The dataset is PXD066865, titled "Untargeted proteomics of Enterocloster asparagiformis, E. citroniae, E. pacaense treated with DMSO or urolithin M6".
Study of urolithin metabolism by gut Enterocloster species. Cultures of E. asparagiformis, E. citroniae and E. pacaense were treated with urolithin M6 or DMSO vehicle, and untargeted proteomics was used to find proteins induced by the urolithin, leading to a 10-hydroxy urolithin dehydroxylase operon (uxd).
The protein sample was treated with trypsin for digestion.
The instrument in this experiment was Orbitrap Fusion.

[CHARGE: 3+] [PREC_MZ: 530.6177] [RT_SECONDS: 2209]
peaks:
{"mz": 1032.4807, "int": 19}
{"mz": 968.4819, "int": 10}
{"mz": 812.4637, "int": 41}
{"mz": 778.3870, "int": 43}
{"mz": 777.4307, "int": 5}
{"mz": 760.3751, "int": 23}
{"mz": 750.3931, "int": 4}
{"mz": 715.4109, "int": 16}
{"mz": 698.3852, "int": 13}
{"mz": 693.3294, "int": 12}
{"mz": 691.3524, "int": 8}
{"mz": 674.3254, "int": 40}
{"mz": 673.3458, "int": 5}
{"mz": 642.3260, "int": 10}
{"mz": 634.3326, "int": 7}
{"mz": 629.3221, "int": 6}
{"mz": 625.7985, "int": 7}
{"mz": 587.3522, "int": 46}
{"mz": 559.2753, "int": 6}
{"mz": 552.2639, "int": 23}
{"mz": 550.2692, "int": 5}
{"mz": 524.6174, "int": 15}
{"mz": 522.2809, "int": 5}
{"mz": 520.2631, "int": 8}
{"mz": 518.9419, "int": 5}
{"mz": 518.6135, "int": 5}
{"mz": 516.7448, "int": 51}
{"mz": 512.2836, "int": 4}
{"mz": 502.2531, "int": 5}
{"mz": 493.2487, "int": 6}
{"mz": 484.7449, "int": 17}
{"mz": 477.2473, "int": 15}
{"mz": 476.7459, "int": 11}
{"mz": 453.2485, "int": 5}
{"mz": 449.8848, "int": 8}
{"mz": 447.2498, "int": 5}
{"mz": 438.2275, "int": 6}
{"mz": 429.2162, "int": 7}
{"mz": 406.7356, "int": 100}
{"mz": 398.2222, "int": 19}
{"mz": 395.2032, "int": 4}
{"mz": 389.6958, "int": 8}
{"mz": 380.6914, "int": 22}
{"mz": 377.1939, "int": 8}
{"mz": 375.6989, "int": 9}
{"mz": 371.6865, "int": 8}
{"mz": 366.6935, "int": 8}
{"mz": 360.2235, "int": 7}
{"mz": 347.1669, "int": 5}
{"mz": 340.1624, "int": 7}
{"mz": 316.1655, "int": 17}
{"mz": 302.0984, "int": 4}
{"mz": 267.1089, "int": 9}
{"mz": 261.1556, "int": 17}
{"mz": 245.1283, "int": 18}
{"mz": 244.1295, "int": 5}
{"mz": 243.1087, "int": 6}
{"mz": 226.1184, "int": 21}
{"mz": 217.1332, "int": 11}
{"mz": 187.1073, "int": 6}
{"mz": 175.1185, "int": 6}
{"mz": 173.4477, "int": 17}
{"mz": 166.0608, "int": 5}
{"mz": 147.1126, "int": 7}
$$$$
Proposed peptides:
#1 [Formyl]-HTKPAAGSPQGGIVNK	0.75
#2 HT[Formyl]KPAAGSPQGGIVNK	0.10
#3 another sequence or form	0.15
Same sequence; the site is what is uncertain.
Protein's organism: [Clostridium] asparagiforme | Precursor neutral mass: 1588.831 Da
Identified fragments (best match):
y1: 147.1126
b1: 166.0608
PQ internal: 226.1184
QGG internal: 243.1087
y2-NH3: 244.1295
y2: 261.1556
b2: 267.1089
PQGG internal: 340.1624
y3: 360.2235
b3-H2O: 377.1939
b8-H2O++: 380.6914
b8++: 389.6958
b3: 395.2032
y8-NH3++: 398.2222
y8++: 406.7356
b9-H2O++: 429.2162
b9++: 438.2275
PQGGI internal: 453.2485
b10-H2O++: 493.2487
b10++: 502.2531
p-H2O+++: 524.6174
b12-H2O++: 550.2692
b12++: 559.2753
y6: 587.3522
b6: 634.3326
b7-H2O: 673.3458
b7-NH3: 674.3254
b7: 691.3524
y7-NH3: 698.3852
y7: 715.4109
a8: 750.3931
b8-H2O: 760.3751
b8: 778.3870
y8: 812.4637